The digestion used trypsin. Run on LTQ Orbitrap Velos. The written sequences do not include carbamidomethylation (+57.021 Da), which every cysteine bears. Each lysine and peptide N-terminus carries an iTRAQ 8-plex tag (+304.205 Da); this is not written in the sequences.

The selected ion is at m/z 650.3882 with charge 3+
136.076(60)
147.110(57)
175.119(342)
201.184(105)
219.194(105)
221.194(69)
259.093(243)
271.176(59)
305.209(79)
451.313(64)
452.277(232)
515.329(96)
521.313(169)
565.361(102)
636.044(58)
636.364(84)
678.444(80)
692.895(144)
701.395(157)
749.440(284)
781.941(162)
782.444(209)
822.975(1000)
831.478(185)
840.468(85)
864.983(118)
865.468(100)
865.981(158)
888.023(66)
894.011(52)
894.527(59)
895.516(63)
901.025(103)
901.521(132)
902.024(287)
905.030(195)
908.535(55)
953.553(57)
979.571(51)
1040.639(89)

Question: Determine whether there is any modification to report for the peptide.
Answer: No, there is none to report.

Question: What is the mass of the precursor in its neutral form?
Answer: Evaluating 3 × (m/z − 1.00728) gives 1948.143 Da.

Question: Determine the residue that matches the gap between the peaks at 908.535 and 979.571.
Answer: The gap is 71.036, which matches alanine (A), residue mass 71.037.

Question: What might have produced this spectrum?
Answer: {"FLLTEALRGEGAVLR": 0.99}

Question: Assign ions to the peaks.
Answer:
| m/z | ion |
|---|---|
| 822.975 | b(13)-NH3^2+ |
| 175.119 | y(1) |
| 749.440 | y(14)^2+ |
| 452.277 | b(1) |
| 782.444 | b(12)^2+ isotope |
| 831.478 | b(13)^2+ |
| 521.313 | y(10)^2+ |
| 781.941 | b(12)^2+ |
| 701.395 | y(7) |
| 692.895 | y(13)^2+ |
| 565.361 | b(2) |
| 515.329 | y(5) |
| 840.468 | y(8)-NH3 |
| 636.364 | y(12)^2+ |
| 678.444 | b(3) |
| 888.023 | b(14)^2+ |
| 271.176 | y(2)-NH3 |
| 953.553 | y(9)-NH3 |
| 908.535 | b(5) |
| 979.571 | b(6) |

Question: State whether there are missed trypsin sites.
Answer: 1, after R8.

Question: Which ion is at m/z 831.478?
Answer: The signal at m/z 831.478 corresponds to b(13)^2+, namely the first 13 residues (FLLTEALRGEGAV), charge 2+.

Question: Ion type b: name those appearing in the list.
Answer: b1, b2, b3, b5, b6, b12, b13 and b14.

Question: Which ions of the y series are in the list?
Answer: y1, y5, y7, y10, y12, y13 and y14.